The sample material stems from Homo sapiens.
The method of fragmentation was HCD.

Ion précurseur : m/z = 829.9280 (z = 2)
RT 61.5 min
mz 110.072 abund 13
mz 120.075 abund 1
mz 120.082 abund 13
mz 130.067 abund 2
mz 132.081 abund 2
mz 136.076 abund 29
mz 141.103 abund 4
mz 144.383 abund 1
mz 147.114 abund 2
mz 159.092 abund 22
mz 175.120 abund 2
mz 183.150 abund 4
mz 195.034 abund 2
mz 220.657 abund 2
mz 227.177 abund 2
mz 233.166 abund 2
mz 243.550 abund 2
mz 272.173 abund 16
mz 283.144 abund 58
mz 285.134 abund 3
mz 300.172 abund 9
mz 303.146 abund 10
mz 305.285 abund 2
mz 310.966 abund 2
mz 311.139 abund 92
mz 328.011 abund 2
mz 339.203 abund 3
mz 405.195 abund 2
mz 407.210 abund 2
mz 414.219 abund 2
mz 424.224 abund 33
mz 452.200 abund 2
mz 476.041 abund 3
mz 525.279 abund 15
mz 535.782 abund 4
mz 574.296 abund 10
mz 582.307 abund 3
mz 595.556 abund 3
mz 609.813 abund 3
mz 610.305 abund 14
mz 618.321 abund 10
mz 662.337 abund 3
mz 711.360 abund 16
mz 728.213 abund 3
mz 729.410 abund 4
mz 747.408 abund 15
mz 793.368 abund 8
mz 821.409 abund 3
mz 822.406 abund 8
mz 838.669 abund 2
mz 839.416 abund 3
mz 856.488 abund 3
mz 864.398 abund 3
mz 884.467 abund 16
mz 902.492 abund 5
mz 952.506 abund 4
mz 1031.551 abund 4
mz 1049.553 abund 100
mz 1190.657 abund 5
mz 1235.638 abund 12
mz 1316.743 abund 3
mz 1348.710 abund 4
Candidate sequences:
1) YFLWPLQHGTLHF (confidence 99%)
Formula: C84H111N19O17 | Mass error: +0.6 ppm | Share of listed intensity explained: 77% | Bond coverage: 8 of 12 | Protein match: Ribosyldihydronicotinamide dehydrogenase [quinone] (NQO2, P16083) | Residues: 167-179 | Order taken from the database: Y1-F2, G9-L11, H12-F13
Matched peaks:
mz 110.072 abund 13 "imm(H)"
mz 120.075 abund 1 "n/a"
mz 120.082 abund 13 "imm(F)"
mz 130.067 abund 2 "n/a"
mz 132.081 abund 2 "n/a"
mz 136.076 abund 29 "imm(Y)"
mz 141.103 abund 4 "n/a"
mz 144.383 abund 1 "n/a"
mz 147.114 abund 2 "n/a"
mz 159.092 abund 22 "imm(W)"
mz 175.120 abund 2 "n/a"
mz 183.150 abund 4 "n/a"
mz 195.034 abund 2 "n/a"
mz 220.657 abund 2 "n/a"
mz 227.177 abund 2 "n/a"
mz 233.166 abund 2 "n/a"
mz 243.550 abund 2 "n/a"
mz 272.173 abund 16 "n/a"
mz 283.144 abund 58 "a2"
mz 285.134 abund 3 "y2-H2O"
mz 300.172 abund 9 "internal-LW"
mz 303.146 abund 10 "y2"
mz 305.285 abund 2 "n/a"
mz 310.966 abund 2 "n/a"
mz 311.139 abund 92 "b2"
mz 328.011 abund 2 "n/a"
mz 339.203 abund 3 "internal-PLQ"
mz 405.195 abund 2 "n/a"
mz 407.210 abund 2 "n/a"
mz 414.219 abund 2 "n/a"
mz 424.224 abund 33 "b3"
mz 452.200 abund 2 "n/a"
mz 476.041 abund 3 "n/a"
mz 525.279 abund 15 "y9(2+)"
mz 535.782 abund 4 "n/a"
mz 574.296 abund 10 "y5"
mz 582.307 abund 3 "a4"
mz 595.556 abund 3 "n/a"
mz 609.813 abund 3 "y10-NH3(2+)"
mz 610.305 abund 14 "b4"
mz 618.321 abund 10 "y10(2+)"
mz 662.337 abund 3 "n/a"
mz 711.360 abund 16 "y6"
mz 728.213 abund 3 "n/a"
mz 729.410 abund 4 "n/a"
mz 747.408 abund 15 "n/a"
mz 793.368 abund 8 "n/a"
mz 821.409 abund 3 "precursor-NH3(2+)"
mz 822.406 abund 8 "n/a"
mz 838.669 abund 2 "n/a"
mz 839.416 abund 3 "y7"
mz 856.488 abund 3 "n/a"
mz 864.398 abund 3 "n/a"
mz 884.467 abund 16 "n/a"
mz 902.492 abund 5 "n/a"
mz 952.506 abund 4 "y8"
mz 1031.551 abund 4 "y9-H2O"
mz 1049.553 abund 100 "y9"
mz 1190.657 abund 5 "n/a"
mz 1235.638 abund 12 "y10"
mz 1316.743 abund 3 "n/a"
mz 1348.710 abund 4 "y11"